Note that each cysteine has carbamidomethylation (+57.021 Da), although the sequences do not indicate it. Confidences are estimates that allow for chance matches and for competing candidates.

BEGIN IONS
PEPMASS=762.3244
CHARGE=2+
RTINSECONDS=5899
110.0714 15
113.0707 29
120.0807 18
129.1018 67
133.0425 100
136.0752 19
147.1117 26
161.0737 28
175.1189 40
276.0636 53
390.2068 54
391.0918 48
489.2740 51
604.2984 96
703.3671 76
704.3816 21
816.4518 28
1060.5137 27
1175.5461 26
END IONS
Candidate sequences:
* GMCDDELVDVTNR, 0.99
Mass error: -3.2 ppm
Matched intensity: 76%
Backbone bonds with an ion: 8 of 12
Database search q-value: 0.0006
Measured neutral mass: 1522.634 Da
Residues whose order the peaks leave open: G1-C3, D5-E6, T11-N12
Ion assignments: y1 = 175.1189; y3 = 390.2068; y4 = 489.2740; y5 = 604.2984; y6 = 703.3671; y7 = 816.4518; y9 = 1060.5137; y10 = 1175.5461; a2 = 161.0737; CD internal = 276.0636; CDD internal = 391.0918; immonium C(cam) = 133.0425

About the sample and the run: Biomass on GFF filters; SDS extraction with 95 °C heating, reduction, alkylation, trypsin digestion; 2 µg injected on UltiMate 3000 RSLCnano with online two-dimensional active modulation, Orbitrap Fusion DDA, 240 min; some runs repeated with high AGC target. The sample: organism: marine phytoplankton community (marine metagenome); material: seawater particulate biomass on GFF filter; setting: coastal Antarctic surface ocean, shipboard incubation. Enzyme used for proteolysis: trypsin. Tandem mass spectra were obtained on Orbitrap Fusion.